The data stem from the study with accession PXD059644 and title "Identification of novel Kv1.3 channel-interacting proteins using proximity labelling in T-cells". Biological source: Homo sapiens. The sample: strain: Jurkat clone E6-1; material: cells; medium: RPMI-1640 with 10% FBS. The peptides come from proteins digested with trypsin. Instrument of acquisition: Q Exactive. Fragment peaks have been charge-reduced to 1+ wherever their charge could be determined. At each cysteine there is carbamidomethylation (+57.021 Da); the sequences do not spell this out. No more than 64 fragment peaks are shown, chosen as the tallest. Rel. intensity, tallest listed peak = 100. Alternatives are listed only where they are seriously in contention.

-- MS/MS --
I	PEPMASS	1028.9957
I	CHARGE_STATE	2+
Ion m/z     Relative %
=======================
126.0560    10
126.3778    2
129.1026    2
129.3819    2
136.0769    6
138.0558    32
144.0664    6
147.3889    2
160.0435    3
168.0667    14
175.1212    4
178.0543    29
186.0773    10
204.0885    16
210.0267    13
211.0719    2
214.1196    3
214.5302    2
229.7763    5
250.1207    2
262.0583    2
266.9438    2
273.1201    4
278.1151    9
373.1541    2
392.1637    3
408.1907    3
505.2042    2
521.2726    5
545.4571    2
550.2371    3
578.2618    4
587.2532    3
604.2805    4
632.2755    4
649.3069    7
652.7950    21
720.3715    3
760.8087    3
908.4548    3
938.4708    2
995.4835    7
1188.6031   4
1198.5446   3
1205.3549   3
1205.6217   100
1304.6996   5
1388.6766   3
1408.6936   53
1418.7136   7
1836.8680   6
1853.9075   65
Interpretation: ASNYNVPLSSTAQSTSAR plus O-linked sugar of composition HexNAc1 (+203.079 Da), site not determined
Match confidence: 0.90
Measured neutral mass: 2055.977 Da
Fragment ions: 136.0769 (imm. Y); 138.0558 (HexNAc fragment); 144.0664 (HexNAc fragment); 168.0667 (HexNAc-2H2O); 175.1212 (y1); 186.0773 (HexNAc-H2O); 204.0885 (HexNAc); 214.1196 (internal-NV); 250.1207 (internal-NY-CO); 273.1201 (b3); 278.1151 (internal-NY); 392.1637 (internal-NYN); 521.2726 (y5); 632.2755 (b6-NH3); 649.3069 (b6); 720.3715 (y7); 908.4548 (y9); 995.4835 (y10); 1188.6031 (y12-NH3); 1205.6217 (y12); 1304.6996 (y13); 1418.7136 (y14); 1853.9075 (Y0)